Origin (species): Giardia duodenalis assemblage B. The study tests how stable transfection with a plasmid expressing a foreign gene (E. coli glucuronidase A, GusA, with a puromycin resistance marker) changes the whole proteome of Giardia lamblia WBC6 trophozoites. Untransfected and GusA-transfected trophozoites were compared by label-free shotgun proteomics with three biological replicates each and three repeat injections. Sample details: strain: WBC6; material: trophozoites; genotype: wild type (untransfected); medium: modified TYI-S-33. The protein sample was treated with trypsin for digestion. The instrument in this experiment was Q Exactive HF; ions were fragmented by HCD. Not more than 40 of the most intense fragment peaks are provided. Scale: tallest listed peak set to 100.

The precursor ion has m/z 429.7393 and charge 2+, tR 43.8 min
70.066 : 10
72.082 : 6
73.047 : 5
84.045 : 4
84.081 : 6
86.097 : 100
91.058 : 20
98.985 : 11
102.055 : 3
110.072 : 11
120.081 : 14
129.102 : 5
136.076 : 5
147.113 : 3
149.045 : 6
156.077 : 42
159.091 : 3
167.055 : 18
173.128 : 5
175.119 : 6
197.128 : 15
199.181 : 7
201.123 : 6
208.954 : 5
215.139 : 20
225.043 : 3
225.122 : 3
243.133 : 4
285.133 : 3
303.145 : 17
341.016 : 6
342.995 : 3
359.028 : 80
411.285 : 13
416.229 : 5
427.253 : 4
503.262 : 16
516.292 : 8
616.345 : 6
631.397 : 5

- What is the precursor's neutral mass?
  Evaluating 2 × (m/z − 1.00728) gives 857.464 Da.

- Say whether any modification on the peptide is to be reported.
  No, none to report.

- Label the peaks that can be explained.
  86.097 → L/I immonium
156.077 → y1
215.139 → a2
303.145 → y2
503.262 → y4
120.081 → F immonium
110.072 → H immonium
201.123 → int. LS
616.345 → y5
416.229 → y3
173.128 → int. LS-CO
243.133 → b2
84.045 → E-H2O immonium
225.122 → b2-H2O
285.133 → y2-H2O
102.055 → a1

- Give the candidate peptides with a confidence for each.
  ELLSLFH
How sure: 99%
Close rivals: -